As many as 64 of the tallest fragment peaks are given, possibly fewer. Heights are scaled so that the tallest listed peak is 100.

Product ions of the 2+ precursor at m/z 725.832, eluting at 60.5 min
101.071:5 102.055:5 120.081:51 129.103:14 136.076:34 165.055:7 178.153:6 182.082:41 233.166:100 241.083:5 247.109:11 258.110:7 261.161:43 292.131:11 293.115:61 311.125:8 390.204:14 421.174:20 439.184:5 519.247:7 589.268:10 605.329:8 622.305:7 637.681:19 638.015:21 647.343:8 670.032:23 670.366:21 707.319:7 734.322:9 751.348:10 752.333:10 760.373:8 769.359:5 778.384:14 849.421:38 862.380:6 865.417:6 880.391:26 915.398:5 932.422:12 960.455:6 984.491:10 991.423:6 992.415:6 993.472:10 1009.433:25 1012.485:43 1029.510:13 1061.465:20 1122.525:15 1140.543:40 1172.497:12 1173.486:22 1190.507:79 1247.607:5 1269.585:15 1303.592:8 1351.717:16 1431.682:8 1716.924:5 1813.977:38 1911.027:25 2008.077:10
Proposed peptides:
1. FLEEKMAYQEY: 0.99
Mods: none
Chemical formula: C67H95N13O21S
Monoisotopic mass: 1449.6486 Da
Bonds covered: 10 of 10
From protein: Microtubule-associated protein 4 (MAP4, P27816)
Residues: 103-113
Taxon: Homo sapiens
Annotation: 233.166 = a2, 1190.507 = y9, 293.115 = y2-H2O, 120.081 = Imm-F, 1012.485 = b8, 261.161 = b2, 182.082 = y1, 1140.543 = b9, 849.421 = b7, 136.076 = Imm-Y, 1173.486 = y9-NH3, 1061.465 = y8, 421.174 = y3-H2O, 1122.525 = b9-H2O, 1269.585 = b10, 390.204 = b3, 778.384 = b6, 932.422 = y7, 1172.497 = y9-H2O, 292.131 = internal YQ, 984.491 = a8, 760.373 = b6-H2O, 647.343 = b5, 1303.592 = y10, 311.125 = y2, 519.247 = b4, 258.110 = internal QE, 101.071 = Imm-Q, 439.184 = y3, 102.055 = Imm-E, 915.398 = y7-NH3

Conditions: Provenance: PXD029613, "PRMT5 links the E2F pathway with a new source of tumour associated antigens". Material from Homo sapiens was analysed. Sample conditions: strain: HCT116; material: colon cancer cells. Protease treatment was omitted before the peptides were measured. Acquisition instrument: Orbitrap Fusion Lumos.